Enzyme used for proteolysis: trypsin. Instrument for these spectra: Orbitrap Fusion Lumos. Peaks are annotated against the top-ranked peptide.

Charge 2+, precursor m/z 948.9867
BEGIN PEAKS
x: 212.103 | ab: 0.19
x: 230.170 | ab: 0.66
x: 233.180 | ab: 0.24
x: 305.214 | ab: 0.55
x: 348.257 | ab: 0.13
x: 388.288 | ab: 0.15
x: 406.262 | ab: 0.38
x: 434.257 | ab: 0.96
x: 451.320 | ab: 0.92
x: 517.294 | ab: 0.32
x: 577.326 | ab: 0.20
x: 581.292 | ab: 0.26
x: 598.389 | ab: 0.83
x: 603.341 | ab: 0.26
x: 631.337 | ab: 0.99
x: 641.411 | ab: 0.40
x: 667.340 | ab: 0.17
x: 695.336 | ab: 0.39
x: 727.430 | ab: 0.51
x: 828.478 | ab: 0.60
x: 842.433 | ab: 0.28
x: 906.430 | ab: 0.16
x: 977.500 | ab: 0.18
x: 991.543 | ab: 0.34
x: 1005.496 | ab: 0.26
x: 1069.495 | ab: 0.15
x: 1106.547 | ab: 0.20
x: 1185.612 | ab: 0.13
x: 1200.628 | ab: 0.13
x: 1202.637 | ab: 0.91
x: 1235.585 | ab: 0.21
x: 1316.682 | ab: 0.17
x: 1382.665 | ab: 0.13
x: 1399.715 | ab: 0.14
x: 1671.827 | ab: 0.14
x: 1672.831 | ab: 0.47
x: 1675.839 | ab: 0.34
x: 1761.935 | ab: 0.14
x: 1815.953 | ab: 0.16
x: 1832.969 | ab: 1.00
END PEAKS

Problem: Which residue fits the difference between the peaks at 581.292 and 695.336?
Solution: The spacing comes out at 114.044. That corresponds to asparagine (N), residue mass 114.043.

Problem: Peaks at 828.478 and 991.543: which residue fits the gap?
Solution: The difference is 163.065, which corresponds to tyrosine (Y), residue mass 163.063.

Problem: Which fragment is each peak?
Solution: y1 +K[TMTpro] at 451.320; y2 +F at 598.389; y3 +E at 727.430; y4 +T at 828.478; y5 +Y at 991.543; y7 +PN at 1202.637; y8 +N at 1316.682; b1 +[TMTpro]-E at 434.257; b2 +M[Oxidation] at 581.292; b3 +N at 695.336; b5 +PN at 906.430; b6 +Y at 1069.495; y7-NH3 at 1185.612; y9-CH4SO at 1399.715; b2-CH4SO at 517.294; b3-CH4SO at 631.337; b5-CH4SO at 842.433; b6-CH4SO at 1005.496; b7-CH4SO at 1106.547; b8-CH4SO at 1235.585; a1 at 406.262; a3 at 667.340; internal NP at 212.103; intact tag at 305.214

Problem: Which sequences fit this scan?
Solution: [TMTpro]-EM[Oxidation]NPNYTEFK[TMTpro], very strong